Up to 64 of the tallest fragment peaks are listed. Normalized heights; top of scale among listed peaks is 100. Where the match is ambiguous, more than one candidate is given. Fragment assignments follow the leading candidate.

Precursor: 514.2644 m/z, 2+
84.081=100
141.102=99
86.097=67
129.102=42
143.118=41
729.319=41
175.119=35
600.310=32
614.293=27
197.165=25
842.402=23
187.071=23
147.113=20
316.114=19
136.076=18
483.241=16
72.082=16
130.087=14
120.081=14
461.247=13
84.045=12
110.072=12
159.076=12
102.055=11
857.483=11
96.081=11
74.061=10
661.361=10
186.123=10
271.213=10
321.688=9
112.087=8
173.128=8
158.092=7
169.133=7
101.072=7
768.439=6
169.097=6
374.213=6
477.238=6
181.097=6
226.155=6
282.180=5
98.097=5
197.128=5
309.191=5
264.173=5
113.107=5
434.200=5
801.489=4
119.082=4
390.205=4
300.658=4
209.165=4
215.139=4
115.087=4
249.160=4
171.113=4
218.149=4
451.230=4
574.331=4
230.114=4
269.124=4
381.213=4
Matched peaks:
m/z 175.12: y1 +R
m/z 451.23: y3 +FE
m/z 614.29: y4 +Y
m/z 729.32: y5 +D
m/z 842.40: y6 +I
m/z 158.09: y1-NH3
m/z 434.20: y3-NH3
m/z 282.18: b2-NH3
m/z 271.21: a2
m/z 84.05: imm. E-H2O
m/z 86.10: imm. L/I
m/z 102.06: imm. E
m/z 112.09: imm. R-NH3
m/z 120.08: imm. F
m/z 136.08: imm. Y
Proposed sequence: K(cam)IDYFER (prob. 0.45); (cam)-KIDYFER (prob. 0.45)
From protein: Eukaryotic translation initiation factor 3 subunit A (EIF3A, Q14152) | Species: Homo sapiens | Precursor neutral mass: 1026.514 Da

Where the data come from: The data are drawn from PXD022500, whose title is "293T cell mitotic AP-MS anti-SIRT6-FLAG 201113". Material from Homo sapiens was analysed. Recorded for this sample: strain: HEK293T; material: cells; treatment: paclitaxel (mitotic arrest); time: mitosis; medium: DMEM with 10% fetal bovine serum; extract: anti-FLAG immunoprecipitation, in-gel digest. The protease here was trypsin. The instrument in this experiment was Q Exactive HF; ions were fragmented by HCD.